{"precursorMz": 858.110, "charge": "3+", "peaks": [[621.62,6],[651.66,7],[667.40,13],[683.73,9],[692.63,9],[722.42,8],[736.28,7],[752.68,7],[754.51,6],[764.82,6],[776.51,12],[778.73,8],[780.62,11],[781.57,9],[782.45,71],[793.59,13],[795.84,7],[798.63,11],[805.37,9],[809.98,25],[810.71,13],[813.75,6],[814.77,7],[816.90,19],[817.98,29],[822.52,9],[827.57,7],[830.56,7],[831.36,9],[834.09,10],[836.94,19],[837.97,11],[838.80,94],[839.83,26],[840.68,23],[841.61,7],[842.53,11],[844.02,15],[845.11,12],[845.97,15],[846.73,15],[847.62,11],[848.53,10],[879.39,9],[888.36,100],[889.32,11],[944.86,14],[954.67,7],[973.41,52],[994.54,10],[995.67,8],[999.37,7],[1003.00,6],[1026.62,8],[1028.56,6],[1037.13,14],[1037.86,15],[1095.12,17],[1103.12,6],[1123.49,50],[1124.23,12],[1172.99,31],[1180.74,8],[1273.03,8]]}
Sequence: EVVGDQGIVGGPVGGGGTGSVGDPIHVR [highly likely, 90%]
Chemical formula: C109H178N34O38; Intensity explained: 50%; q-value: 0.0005; From protein: K Homology domain-containing protein (SELMODRAFT_437890, D8QRQ4); Protein positions: 198-225; Observed mass: 2571.308 Da
Ions assigned:
ion	m/z
y20^2	888.36
y19^2	838.80
y26^3	782.45
y22^2	973.41
y25^2	1123.49
y26^2	1172.99
y18^2	809.98
y23^2	1037.13
y21^2	944.86
b7-18	667.40
y7	793.59
b11-17	994.54
y15^2	683.73
b11-17 13C	995.67
y6	736.28
b10	954.67

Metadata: Species sampled: Selaginella moellendorffii. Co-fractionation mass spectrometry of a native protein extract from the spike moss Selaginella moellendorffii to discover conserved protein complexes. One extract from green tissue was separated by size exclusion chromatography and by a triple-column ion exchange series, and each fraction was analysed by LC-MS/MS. Native extract in Tris/NaCl/NP40 buffer; SEC or triple-column ion exchange (PolyWax, PolyWax, PolyCAT) HPLC fractionation; SP3 or ultrafiltration buffer exchange, reduction/alkylation, trypsin digest, C18 desalting; 75 min data-dependent LC-MS/MS on Orbitrap Fusion/Lumos. Protease: trypsin. Data were collected on Orbitrap Fusion Lumos. Fragment m/z values are accurate only to about 0.5.